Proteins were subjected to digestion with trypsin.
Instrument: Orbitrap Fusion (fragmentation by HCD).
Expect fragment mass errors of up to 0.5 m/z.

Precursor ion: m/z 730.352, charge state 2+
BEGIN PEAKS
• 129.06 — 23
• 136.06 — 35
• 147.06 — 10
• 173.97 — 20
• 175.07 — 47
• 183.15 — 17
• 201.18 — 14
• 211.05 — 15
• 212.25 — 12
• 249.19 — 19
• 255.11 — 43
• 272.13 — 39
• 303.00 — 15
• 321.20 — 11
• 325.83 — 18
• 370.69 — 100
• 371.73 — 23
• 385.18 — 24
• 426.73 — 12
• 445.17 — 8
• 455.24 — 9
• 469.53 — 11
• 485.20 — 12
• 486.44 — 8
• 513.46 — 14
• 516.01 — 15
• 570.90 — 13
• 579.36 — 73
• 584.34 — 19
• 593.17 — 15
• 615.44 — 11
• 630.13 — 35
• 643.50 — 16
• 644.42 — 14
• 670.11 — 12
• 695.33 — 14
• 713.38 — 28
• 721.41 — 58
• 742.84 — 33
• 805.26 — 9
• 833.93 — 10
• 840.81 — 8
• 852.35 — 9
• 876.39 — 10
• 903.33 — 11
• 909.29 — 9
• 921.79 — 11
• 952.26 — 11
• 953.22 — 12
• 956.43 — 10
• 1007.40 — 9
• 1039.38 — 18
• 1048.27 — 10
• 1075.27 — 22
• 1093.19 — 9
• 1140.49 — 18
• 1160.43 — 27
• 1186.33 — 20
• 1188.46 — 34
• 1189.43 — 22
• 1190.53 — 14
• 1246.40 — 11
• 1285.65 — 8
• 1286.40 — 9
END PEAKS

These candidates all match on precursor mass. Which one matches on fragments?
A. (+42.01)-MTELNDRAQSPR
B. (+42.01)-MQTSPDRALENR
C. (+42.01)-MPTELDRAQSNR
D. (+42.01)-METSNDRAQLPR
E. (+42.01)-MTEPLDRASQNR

D - (+42.01)-METSNDRAQLPR.

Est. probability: 99%
Labelled peaks: y1 at 175.07, y2 at 272.13, y3 at 385.18, y5 at 584.34, y6++ at 370.69, y8++ at 485.20, y10++ at 579.36, b1 at 173.97, b2 at 303.00, b7 at 876.39, b9 at 1075.27, b10 at 1188.46, b11 at 1285.65, y2-NH3 at 255.11, y10-NH3 at 1140.49, a10 at 1160.43, precursor-H2O++ at 721.41, b10 isotope at 1189.43